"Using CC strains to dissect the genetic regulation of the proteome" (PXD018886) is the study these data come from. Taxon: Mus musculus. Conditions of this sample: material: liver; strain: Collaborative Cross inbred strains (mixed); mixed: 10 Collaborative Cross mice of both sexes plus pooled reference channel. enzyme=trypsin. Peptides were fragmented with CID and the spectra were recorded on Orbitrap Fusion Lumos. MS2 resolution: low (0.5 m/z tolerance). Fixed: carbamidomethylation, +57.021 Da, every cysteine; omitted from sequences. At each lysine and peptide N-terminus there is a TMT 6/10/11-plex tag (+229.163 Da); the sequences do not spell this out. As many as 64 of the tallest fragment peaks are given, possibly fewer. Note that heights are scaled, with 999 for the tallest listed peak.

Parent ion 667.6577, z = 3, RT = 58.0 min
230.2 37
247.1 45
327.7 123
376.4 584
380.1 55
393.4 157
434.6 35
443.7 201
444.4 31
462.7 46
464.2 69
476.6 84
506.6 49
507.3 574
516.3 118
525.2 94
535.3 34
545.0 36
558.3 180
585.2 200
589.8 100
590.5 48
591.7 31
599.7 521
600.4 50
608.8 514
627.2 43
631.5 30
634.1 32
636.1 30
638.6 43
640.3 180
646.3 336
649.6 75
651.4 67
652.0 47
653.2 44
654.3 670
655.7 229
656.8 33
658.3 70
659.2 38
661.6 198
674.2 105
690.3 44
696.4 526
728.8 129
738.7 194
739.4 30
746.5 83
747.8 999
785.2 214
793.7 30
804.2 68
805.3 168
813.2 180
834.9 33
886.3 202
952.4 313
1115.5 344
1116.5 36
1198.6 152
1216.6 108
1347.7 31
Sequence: AYPEDFYTMM[Oxidation]MK
How sure: confident, 99%
Elemental formula: C85[13C]8H139N15[15N]2O25S3
Monoisotopic mass: 1999.9499 Da
Precursor error: +0.7 ppm
Explained intensity: 72%
Bond coverage: 9 of 11
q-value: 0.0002
Protein: Peroxisomal sarcosine oxidase (Pipox, Q9D826)
Location: 58-69
Organism: Mus musculus
Observed mass: 1999.951 Da
Residues whose order the peaks leave open: A1-Y2, P3-E4
Matched peaks:
230.2 37 ?
247.1 45 ?
327.7 123 y3++
376.4 584 y1
380.1 55 ?
393.4 157 y4++
434.6 35 ?
443.7 201 y5++
444.4 31 ?
462.7 46 ?
464.2 69 b2
476.6 84 b6++
506.6 49 ?
507.3 574 y2
516.3 118 y6-H2O++
525.2 94 y6++
535.3 34 ?
545.0 36 ?
558.3 180 b7++
585.2 200 ?
589.8 100 y7-H2O++
590.5 48 ?
591.7 31 ?
599.7 521 b8-H2O++
600.4 50 ?
608.8 514 b8++
627.2 43 ?
631.5 30 ?
634.1 32 ?
636.1 30 ?
638.6 43 ?
640.3 180 ?
646.3 336 ?
649.6 75 ?
651.4 67 ?
652.0 47 ?
653.2 44 ?
654.3 670 y3
655.7 229 ?
656.8 33 ?
658.3 70 ?
659.2 38 ?
661.6 198 prec-H2O+++
674.2 105 b9++
690.3 44 b4
696.4 526 ?
728.8 129 ?
738.7 194 b10-H2O++
739.4 30 ?
746.5 83 ?
747.8 999 b10++
785.2 214 y4
793.7 30 ?
804.2 68 ?
805.3 168 b5
813.2 180 b11++
834.9 33 ?
886.3 202 y5
952.4 313 b6
1115.5 344 b7
1116.5 36 b7 isotope
1198.6 152 b8-H2O
1216.6 108 b8
1347.7 31 b9